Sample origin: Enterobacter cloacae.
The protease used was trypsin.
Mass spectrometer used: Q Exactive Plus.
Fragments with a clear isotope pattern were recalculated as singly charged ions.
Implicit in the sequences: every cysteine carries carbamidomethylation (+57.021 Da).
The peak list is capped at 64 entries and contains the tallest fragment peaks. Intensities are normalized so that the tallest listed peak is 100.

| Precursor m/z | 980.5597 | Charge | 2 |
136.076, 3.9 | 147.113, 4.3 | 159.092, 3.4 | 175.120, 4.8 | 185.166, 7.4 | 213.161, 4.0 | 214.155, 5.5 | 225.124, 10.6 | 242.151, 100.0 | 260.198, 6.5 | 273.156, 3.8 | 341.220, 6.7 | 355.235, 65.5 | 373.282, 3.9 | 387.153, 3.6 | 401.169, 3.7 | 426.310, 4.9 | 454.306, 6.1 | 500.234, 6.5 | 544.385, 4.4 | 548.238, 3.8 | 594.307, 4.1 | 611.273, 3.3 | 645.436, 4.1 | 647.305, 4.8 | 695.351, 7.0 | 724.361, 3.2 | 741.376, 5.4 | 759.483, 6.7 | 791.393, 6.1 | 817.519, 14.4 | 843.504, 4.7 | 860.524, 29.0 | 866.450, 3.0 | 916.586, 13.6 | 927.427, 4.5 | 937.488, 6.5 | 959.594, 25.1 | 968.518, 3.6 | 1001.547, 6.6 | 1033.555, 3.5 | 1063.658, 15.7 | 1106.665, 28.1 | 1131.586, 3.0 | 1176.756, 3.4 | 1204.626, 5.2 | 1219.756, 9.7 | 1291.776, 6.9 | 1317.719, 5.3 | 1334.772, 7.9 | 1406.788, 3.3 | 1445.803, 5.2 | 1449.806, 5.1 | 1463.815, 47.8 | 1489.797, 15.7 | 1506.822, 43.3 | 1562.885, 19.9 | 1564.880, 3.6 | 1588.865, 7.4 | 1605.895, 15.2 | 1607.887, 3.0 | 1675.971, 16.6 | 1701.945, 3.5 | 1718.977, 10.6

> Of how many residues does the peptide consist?
It contains 17 residues.

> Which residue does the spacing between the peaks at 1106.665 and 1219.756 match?
The spacing of 113.091 matches leucine or isoleucine (L/I), whose residue mass is 113.084.

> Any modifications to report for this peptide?
Yes: carbamylation on K14.

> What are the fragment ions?
147.113 (y1), 260.198 (y2), 373.282 (y3), 544.385 (y4), 645.436 (y5), 759.483 (y6), 860.524 (y7), 959.594 (y8), 1106.665 (y9), 1219.756 (y10), 1334.772 (y11), 1449.806 (y12), 1506.822 (y13), 1605.895 (y14), 1718.977 (y15), 242.151 (b2), 355.235 (b3), 454.306 (b4), 741.376 (b7), 1001.547 (b9), 843.504 (y7-NH3), 1489.797 (y13-NH3), 1588.865 (y14-NH3), 1701.945 (y15-NH3), 225.124 (b2-NH3), 724.361 (b7-NH3), 214.155 (a2), 426.310 (a4), 185.166 (int. LV-CO), 213.161 (int. LV), 273.156 (int. TK[Carbamyl]), 341.220 (int. QLV), 387.153 (int. VGDD), 401.169 (int. GDDL)

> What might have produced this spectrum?
IQLVGDDLFVTNTK[Carbamyl]ILK
Assignment confidence: 90%
Alternatives: -

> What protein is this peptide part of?
Enolase (eno, A0AB37VLA4), residues 312 to 328 (shared; other genes: 1).

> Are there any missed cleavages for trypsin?
Missed cleavages: none.

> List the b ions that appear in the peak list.
b2, b3, b4, b7 and b9.